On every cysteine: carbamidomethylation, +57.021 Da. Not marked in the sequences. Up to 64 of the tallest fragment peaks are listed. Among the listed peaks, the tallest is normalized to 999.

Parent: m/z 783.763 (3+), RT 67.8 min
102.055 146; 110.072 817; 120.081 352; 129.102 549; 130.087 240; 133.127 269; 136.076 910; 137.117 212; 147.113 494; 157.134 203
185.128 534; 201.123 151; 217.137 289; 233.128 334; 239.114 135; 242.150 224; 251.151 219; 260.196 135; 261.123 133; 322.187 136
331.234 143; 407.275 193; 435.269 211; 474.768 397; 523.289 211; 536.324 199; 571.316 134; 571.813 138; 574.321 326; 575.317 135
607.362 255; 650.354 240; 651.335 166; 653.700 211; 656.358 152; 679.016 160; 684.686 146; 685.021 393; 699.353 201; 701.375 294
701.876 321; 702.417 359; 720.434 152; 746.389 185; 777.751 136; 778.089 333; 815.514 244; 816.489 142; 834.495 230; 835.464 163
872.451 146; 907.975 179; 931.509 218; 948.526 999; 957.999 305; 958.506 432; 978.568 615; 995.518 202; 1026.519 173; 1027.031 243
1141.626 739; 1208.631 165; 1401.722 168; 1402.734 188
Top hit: IALHTALNNPYYYLKNEALK
Confidence: very high, 99%
Other candidates: none in contention
PTMs: none | Matched intensity: 75% | Protein: Origin recognition complex subunit 3 (ORC3, Q9UBD5) | Neutral mass: 2348.267 Da | Order not fixed by the main ion series: I1-A2, N16-E17
Assignments:
102.055 146 <Imm-E>; 110.072 817 <Imm-H>; 120.081 352 <n/a>; 129.102 549 <y1-18>; 130.087 240 <y1-17>; 133.127 269 <n/a>; 136.076 910 <Imm-Y>; 137.117 212 <n/a>; 147.113 494 <y1>; 157.134 203 <a2>
185.128 534 <b2>; 201.123 151 <n/a>; 217.137 289 <n/a>; 233.128 334 <internal-PY-28>; 239.114 135 <internal-HT>; 242.150 224 <n/a>; 251.151 219 <internal-LH>; 260.196 135 <y2>; 261.123 133 <internal-PY>; 322.187 136 <internal-ALH>
331.234 143 <y3>; 407.275 193 <a4>; 435.269 211 <b4>; 474.768 397 <b9(2+)>; 523.289 211 <b10(2+)>; 536.324 199 <b5>; 571.316 134 <y9(2+)>; 571.813 138 <y9(2+) M+1>; 574.321 326 <y5>; 575.317 135 <n/a>
607.362 255 <b6>; 650.354 240 <n/a>; 651.335 166 <n/a>; 653.700 211 <n/a>; 656.358 152 <n/a>; 679.016 160 <n/a>; 684.686 146 <y17(3+)>; 685.021 393 <n/a>; 699.353 201 <n/a>; 701.375 294 <y11(2+)>
701.876 321 <y11(2+) M+1>; 702.417 359 <y6>; 720.434 152 <b7>; 746.389 185 <n/a>; 777.751 136 <prec-18(3+)>; 778.089 333 <prec-17(3+)>; 815.514 244 <y7>; 816.489 142 <n/a>; 834.495 230 <b8>; 835.464 163 <n/a>
872.451 146 <n/a>; 907.975 179 <n/a>; 931.509 218 <b9-17>; 948.526 999 <b9>; 957.999 305 <y16(2+)>; 958.506 432 <y16(2+) M+1>; 978.568 615 <y8>; 995.518 202 <n/a>; 1026.519 173 <y17(2+)>; 1027.031 243 <n/a>
1141.626 739 <y9>; 1208.631 165 <b11>; 1401.722 168 <y11>; 1402.734 188 <y11 M+1>

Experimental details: The origin of the sample is Homo sapiens. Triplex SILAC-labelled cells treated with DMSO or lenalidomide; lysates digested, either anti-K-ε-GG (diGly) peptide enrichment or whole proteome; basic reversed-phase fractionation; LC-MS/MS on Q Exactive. Conditions of this sample: extract: whole proteome; method: triplex SILAC (light/medium/heavy), basic reversed-phase fractionation, Q Exactive; silac mix: light DMSO, medium lenalidomide 1 uM, heavy lenalidomide 10 uM; fraction: 04. Protease for the digest: trypsin. Precursor fragmentation: HCD.